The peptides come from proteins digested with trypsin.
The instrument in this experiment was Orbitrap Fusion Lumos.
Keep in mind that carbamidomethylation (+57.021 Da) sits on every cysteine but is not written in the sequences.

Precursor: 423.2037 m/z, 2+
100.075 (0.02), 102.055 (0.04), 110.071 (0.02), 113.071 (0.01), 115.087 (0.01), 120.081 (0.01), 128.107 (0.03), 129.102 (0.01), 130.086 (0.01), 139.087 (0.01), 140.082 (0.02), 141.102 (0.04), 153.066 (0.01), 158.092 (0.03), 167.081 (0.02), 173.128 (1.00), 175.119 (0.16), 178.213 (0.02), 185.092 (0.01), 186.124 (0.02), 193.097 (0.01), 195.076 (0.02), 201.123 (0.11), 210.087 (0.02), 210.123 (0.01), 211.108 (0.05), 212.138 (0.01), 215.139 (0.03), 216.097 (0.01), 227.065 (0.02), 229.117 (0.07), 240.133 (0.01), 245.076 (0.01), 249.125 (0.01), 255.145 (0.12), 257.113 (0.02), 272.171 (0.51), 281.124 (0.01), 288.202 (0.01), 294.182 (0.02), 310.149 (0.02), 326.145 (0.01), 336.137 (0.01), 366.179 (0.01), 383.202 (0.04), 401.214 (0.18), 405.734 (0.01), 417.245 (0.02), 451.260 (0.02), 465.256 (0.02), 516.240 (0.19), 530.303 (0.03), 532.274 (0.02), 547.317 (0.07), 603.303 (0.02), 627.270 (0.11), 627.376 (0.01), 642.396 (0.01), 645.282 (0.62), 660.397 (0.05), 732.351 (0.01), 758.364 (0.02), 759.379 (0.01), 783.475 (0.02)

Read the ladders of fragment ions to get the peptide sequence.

For precursor m/z 423.2037 and charge 2+: neutral mass 844.393 Da.

Reading from the C-terminal end, the y series starts at water plus a proton (19.018):
y1 175.119: +156.101 = R
y2 272.171: +97.052 = P
y3 401.214: +129.043 = E
y4 516.240: +115.026 = D
y5 645.282: +129.042 = E
y6 758.364: +113.082 = L/I
Interval from the last y ion to the full peptide (MH+): 87.04 = S

Calculated mass 844.393 Da; matched peptide SLEDEPR. The masses do not tell L from I, so that choice is not read from the ladders.

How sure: 0.99
Annotated peaks: 175.119 is y1, 272.171 is y2, 401.214 is y3, 516.240 is y4, 645.282 is y5, 758.364 is y6, 201.123 is b2, 158.092 is y1-NH3, 255.145 is y2-NH3, 383.202 is y3-H2O, 627.270 is y5-H2O, 173.128 is a2, 227.065 is internal ED-H2O, 245.076 is internal ED, 102.055 is immonium E